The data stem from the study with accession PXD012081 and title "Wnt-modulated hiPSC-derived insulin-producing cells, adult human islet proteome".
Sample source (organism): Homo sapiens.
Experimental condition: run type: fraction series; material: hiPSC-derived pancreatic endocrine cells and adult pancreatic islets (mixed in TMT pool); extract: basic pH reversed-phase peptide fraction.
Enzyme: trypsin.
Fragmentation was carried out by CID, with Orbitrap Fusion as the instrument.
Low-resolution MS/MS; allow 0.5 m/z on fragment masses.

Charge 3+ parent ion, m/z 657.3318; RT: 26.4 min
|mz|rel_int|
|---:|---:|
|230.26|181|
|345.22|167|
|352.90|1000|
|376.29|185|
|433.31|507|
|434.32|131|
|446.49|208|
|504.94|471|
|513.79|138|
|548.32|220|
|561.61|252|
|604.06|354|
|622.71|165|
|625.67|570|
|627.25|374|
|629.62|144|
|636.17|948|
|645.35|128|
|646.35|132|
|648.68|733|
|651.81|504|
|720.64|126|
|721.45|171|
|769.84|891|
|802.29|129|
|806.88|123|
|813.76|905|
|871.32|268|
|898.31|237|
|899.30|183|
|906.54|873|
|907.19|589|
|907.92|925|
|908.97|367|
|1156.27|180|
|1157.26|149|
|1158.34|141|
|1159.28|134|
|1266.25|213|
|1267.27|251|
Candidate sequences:
1. [+229.1629]-DSQGNC[+57.0215]FIDRDGK[+229.1629] [good]
Mods: a TMT 6/10/11-plex tag on the N-terminus, carbamidomethylation on C6 and a TMT 6/10/11-plex tag on K13
Calculated mass: 1968.9729 Da
Share of listed intensity explained: 31%
Backbone bonds with an ion: 7 of 12
Protein: BTB/POZ domain-containing protein KCTD21 (KCTD21, Q4G0X4)
Position in protein: 42-54
Organism: Homo sapiens
Observed mass: 1968.974 Da
Order not shown by the fragments: Q3-C6, F7-D9
Matched peaks:
345.22 b1
352.90 y4(2+)
376.29 y1
433.31 y2
434.32 y2 isotope
446.49 b6(2+)
513.79 y11(3+)
548.32 y3
769.84 y11(2+) or b11(2+)
802.29 y5-NH3
813.76 y12(2+)